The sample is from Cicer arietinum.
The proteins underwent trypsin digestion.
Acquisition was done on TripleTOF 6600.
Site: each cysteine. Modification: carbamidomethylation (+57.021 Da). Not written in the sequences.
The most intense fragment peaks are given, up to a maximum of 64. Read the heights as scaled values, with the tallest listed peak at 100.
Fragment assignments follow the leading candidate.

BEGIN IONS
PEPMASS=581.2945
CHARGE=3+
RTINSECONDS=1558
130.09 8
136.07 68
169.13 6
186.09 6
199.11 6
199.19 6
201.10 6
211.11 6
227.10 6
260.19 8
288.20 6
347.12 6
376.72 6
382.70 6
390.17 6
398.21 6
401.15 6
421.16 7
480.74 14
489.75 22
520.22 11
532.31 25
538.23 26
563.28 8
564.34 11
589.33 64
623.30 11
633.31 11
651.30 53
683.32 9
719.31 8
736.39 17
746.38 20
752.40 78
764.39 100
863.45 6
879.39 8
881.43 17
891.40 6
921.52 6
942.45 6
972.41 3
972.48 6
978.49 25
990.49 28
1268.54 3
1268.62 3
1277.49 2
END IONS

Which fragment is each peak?
260.19: y2 +IK, 532.31: y5 +GSQ, 589.33: y6 +G, 752.40: y7 +Y, 881.43: y8 +E, 978.49: y9 +P, 489.75: y9^2, 538.23: b5, 651.30: b6 +L, 764.39: b7 +L, 382.70: b7^2, 990.49: b9 +PE, 480.74: y9-H2O^2, 520.22: b5-H2O, 633.31: b6-H2O, 746.38: b7-H2O, 972.48: b9-H2O, 227.10: internal PE, 136.07: imm Y

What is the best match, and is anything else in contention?
- EGDHVLLPEYGGSQIK (confidence 0.99)

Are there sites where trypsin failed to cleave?
The peptide contains none.

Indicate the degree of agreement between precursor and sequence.
The m/z should be 581.2967 in theory, so the error is -3.8 ppm.